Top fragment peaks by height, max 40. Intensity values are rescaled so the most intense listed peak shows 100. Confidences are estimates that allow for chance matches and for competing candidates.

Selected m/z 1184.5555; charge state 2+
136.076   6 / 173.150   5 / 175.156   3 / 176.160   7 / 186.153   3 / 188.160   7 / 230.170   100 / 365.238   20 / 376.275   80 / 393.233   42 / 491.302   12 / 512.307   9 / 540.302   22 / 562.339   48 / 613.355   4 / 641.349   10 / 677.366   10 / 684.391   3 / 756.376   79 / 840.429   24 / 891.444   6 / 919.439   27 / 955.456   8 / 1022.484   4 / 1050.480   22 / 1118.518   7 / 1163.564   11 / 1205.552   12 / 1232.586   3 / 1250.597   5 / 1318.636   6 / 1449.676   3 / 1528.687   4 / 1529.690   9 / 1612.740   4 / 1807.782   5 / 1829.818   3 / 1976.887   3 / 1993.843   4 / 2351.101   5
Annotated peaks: 136.076 imm(Y); 230.170 tag ion; 365.238 a(1); 376.275 y(1); 393.233 b(1); 491.302 y(2); 512.307 a(2); 540.302 b(2); 562.339 y(3); 613.355 a(3); 641.349 b(3); 677.366 y(4); 756.376 b(4); 840.429 y(5); 891.444 a(5); 919.439 b(5); 955.456 y(6); 1022.484 a(6); 1050.480 b(6); 1118.518 y(7); 1163.564 b(7); 1205.552 y(8); 1232.586 b(8)-H2O; 1250.597 b(8); 1318.636 y(9); 1449.676 y(10); 1528.687 b(10); 1612.740 y(11)
Peptide candidates:
1. (tmt)-YFTDYMLSYDYDADK(tmt) | high, 99%
PTMs: a TMT 6/10/11-plex tag on the N-terminus and a TMT 6/10/11-plex tag on K15 | Monoisotopic mass: 2367.1023 Da | Precursor mass error: -2.5 ppm | Explained intensity: 91% | Bond coverage: 14 of 14 | Protein match: Probable branched-chain-amino-acid aminotransferase (ilvE, P63512) | Position in protein: 27-41 | Organism: Staphylococcus aureus

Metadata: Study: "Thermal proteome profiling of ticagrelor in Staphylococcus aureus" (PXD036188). The material is from Staphylococcus aureus. Sample conditions: tmt mix: ticagrelor doses and temperatures (2D thermal proteome profiling). Enzyme: trypsin. MS instrument: Q Exactive.